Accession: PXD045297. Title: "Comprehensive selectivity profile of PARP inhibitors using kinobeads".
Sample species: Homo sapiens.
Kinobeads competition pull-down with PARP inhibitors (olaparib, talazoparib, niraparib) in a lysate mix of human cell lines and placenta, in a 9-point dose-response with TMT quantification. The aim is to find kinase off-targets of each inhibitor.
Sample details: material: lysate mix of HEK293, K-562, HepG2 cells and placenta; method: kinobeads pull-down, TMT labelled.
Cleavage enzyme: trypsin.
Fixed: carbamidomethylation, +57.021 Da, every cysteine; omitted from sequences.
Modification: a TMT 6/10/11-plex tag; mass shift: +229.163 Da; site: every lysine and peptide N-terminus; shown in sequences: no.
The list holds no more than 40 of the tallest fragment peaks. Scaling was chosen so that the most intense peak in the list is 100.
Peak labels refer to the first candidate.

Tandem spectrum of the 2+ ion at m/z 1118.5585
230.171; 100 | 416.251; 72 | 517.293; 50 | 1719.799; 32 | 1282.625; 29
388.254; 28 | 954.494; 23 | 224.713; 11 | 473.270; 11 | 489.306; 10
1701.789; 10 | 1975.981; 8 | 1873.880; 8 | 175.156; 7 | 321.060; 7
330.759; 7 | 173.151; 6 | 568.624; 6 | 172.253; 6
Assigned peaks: 230.171 (intact tag) | 416.251 (b1) | 517.293 (b2) | 1719.799 (y16) | 1282.625 (y12) | 388.254 (a1) | 954.494 (b6) | 489.306 (a2) | 1701.789 (y16-H2O)
Match: WTPPQDSGGREDIVYSVT (confidence 60%)